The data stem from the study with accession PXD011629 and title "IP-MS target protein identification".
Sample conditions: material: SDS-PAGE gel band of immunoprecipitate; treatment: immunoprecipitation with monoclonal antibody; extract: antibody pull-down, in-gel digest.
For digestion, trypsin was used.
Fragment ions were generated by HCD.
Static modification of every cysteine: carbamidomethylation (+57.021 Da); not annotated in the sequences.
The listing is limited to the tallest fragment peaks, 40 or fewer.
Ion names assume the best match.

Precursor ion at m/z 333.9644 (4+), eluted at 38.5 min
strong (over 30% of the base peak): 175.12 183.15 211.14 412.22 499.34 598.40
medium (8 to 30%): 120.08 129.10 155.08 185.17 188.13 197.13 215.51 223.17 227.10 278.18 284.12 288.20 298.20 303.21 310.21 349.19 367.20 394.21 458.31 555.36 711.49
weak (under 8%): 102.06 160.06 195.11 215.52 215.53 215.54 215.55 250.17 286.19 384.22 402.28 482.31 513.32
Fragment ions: y(1) +R at 175.12; y(2) +K at 303.21; y(3) +V at 402.28; y(4) +P at 499.34; y(4) 2+ at 250.17; y(5) +V at 598.40; y(6) +L at 711.49; b(4) at 412.22; y(2)-NH3 at 286.19; y(4)-NH3 at 482.31; b(4)-H2O at 394.21; a(4) at 384.22; internal GPE at 284.12; internal PLV at 310.21; immonium E at 102.06
Peptide: KGPELPLVPVKR
Confidence: 99%
Modifications: none; Chemical formula: C62H109N17O15; Monoisotopic mass: 1331.8289 Da; Precursor mass error: -0.3 ppm; Matched intensity: 44%; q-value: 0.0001; Taxon: Homo sapiens; Neutral mass: 1331.828 Da; Order not fixed by the main ion series: K1-E4, L5-P6